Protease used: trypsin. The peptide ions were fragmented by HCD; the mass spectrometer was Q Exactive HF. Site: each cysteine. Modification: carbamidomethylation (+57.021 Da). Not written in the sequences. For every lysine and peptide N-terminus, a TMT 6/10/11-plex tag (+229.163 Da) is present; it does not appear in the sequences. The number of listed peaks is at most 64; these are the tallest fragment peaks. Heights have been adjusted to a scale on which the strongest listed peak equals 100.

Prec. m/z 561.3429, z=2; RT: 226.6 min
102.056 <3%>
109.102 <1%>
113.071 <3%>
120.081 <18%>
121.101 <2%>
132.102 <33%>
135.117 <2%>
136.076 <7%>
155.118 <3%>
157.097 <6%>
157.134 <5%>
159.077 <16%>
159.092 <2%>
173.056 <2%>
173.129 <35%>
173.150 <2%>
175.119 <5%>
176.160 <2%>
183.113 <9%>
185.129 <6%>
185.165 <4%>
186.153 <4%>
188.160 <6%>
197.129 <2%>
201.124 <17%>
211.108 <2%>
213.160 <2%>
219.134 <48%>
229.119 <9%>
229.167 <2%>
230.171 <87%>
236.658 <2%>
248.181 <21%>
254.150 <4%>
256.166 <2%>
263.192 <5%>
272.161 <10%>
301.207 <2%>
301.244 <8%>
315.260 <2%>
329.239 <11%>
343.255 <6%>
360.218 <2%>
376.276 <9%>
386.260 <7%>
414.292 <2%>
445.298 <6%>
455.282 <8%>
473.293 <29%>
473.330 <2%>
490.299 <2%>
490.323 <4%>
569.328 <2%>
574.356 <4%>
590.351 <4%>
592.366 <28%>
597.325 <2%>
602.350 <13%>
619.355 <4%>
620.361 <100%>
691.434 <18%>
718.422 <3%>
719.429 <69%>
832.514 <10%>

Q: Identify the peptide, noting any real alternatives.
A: VGSFVLASL, 0.99

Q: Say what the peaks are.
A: 120.081 (imm. F) | 132.102 (y1) | 157.134 (internal-LA-CO) | 159.077 (internal-AS) | 185.129 (internal-LA) | 185.165 (internal-VL-CO) | 201.124 (y2-H2O) | 213.160 (internal-VL) | 219.134 (y2) | 230.171 (tag ion) | 272.161 (y3-H2O) | 301.244 (a1) | 329.239 (b1) | 386.260 (b2) | 445.298 (a3) | 455.282 (b3-H2O) | 473.293 (b3) | 592.366 (a4) | 602.350 (b4-H2O) | 620.361 (b4) | 691.434 (a5) | 719.429 (b5) | 832.514 (b6)

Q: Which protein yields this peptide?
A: Light harvesting protein (Lhcf27, R1EGM0), residues 216 to 224.